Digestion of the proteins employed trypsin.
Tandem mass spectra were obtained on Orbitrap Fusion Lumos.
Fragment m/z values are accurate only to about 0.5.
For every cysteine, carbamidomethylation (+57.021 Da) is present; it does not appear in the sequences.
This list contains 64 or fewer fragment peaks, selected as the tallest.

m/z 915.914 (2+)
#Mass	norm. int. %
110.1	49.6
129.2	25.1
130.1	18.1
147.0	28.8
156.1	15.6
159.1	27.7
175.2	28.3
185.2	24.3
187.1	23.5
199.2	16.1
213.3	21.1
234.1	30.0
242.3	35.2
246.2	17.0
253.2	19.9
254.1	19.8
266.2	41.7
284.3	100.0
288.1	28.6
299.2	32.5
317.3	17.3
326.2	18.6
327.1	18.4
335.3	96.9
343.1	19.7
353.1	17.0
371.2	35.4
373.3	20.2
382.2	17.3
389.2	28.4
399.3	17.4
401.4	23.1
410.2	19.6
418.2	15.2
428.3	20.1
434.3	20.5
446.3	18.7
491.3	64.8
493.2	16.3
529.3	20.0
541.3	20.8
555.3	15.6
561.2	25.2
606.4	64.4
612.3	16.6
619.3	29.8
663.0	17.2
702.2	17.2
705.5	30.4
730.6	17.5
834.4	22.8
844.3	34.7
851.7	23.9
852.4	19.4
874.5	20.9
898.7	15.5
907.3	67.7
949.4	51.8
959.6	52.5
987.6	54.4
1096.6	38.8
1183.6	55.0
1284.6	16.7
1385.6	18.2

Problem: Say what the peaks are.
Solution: 147.0 is y1+ | 234.1 is y2+ | 335.3 is y3+ | 434.3 is y4+ | 491.3 is y5+ | 606.4 is y6+ | 705.5 is y7+ | 834.4 is y8+ | 949.4 is y9+ | 1096.6 is y10+ | 1183.6 is y11+ | 1284.6 is y12+ | 1385.6 is y13+ | 159.1 is b2+ | 446.3 is b5+ | 129.2 is y1-H2O+ | 242.3 is b3-H2O+ | 299.2 is b4-H2O+ | 428.3 is b5-H2O+ | 529.3 is b6-H2O+ | 418.2 is a5+ | 317.3 is b4+ or y3-H2O+ | 907.3 is prec-H2O++

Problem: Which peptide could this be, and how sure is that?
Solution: GTTGETTSFDEVDGVTSK
Probability correct: 0.99
Other contenders: none close

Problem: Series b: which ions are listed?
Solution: b2 and b5.

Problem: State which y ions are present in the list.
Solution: y1, y2, y3, y4, y5, y6, y7, y8, y9, y10, y11, y12 and y13.